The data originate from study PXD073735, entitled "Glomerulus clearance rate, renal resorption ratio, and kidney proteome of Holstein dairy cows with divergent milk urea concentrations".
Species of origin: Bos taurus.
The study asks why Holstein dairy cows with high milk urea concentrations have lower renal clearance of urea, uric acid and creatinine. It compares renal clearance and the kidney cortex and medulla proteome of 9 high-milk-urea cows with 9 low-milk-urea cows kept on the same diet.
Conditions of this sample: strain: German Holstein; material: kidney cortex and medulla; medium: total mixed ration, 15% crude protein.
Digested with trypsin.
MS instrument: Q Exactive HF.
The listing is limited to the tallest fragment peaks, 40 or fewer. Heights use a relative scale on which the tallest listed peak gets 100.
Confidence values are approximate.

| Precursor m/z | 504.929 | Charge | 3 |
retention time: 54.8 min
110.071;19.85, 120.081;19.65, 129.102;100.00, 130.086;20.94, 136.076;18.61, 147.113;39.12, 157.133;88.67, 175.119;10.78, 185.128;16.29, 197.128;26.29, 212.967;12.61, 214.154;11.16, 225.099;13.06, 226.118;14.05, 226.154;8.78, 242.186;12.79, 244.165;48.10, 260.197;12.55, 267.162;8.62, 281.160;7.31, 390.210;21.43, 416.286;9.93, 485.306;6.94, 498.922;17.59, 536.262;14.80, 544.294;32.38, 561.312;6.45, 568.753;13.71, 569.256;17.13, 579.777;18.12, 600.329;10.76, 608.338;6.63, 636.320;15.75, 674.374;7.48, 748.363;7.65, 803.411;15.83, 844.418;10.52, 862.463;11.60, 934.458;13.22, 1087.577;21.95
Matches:
1. QLLSHMEEEGVIK	near certain, 99%
Modifications: none; Elemental formula: C65H109N17O22S; Share of listed intensity explained: 47%; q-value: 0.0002; Protein: Phosphoenolpyruvate carboxykinase, cytosolic [GTP] (PCK1, Q8HYZ4); Residues: 55-67; Measured neutral mass: 1511.765 Da; Residues the ladder does not order: Q1-L2, G10-V11
Assigned peaks:
110.071;19.85 <Imm-H>, 120.081;19.65 <none>, 129.102;100.00 <y1-H2O>, 130.086;20.94 <y1-NH3>, 136.076;18.61 <none>, 147.113;39.12 <y1>, 157.133;88.67 <none>, 175.119;10.78 <none>, 185.128;16.29 <none>, 197.128;26.29 <none>, 212.967;12.61 <none>, 214.154;11.16 <a2>, 225.099;13.06 <none>, 226.118;14.05 <none>, 226.154;8.78 <none>, 242.186;12.79 <y2-H2O>, 244.165;48.10 <none>, 260.197;12.55 <y2>, 267.162;8.62 <none>, 281.160;7.31 <b5-H2O^2>, 390.210;21.43 <none>, 416.286;9.93 <y4>, 485.306;6.94 <none>, 498.922;17.59 <precursor-H2O^3>, 536.262;14.80 <y9^2>, 544.294;32.38 <none>, 561.312;6.45 <b5-H2O>, 568.753;13.71 <b10-H2O^2>, 569.256;17.13 <b10-NH3^2>, 579.777;18.12 <y10^2>, 600.329;10.76 <none>, 608.338;6.63 <none>, 636.320;15.75 <y11^2>, 674.374;7.48 <y6>, 748.363;7.65 <none>, 803.411;15.83 <y7>, 844.418;10.52 <none>, 862.463;11.60 <none>, 934.458;13.22 <y8>, 1087.577;21.95 <none>